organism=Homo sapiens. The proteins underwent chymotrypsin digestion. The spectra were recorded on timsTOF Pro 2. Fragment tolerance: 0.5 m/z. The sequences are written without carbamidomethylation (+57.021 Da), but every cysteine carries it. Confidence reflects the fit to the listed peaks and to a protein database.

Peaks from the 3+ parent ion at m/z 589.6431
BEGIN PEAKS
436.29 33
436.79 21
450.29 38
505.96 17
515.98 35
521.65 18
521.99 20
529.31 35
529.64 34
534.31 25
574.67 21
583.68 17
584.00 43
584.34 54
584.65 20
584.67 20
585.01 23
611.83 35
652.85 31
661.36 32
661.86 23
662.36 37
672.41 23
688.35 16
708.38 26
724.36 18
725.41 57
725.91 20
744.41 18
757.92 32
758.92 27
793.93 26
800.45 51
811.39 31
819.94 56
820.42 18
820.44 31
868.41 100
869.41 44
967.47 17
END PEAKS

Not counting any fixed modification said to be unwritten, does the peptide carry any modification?
No, none to report.

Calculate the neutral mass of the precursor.
Taking the proton mass 1.00728 off the m/z and then multiplying by 3 gives 1765.907 Da.

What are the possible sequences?
KGCKVVGAVGSDEKVAY
Assignment confidence: 99%

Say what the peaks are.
[(450.29, "b(9)++"), (584.00, "p-H2O+++"), (672.41, "b(6)"), (708.38, "b(14)++"), (724.36, "y(6)"), (757.92, "b(15)++"), (800.45, "b(8)"), (811.39, "y(7)"), (819.94, "y(16)++"), (868.41, "y(8)"), (869.41, "y(8) 13C"), (967.47, "y(9)")]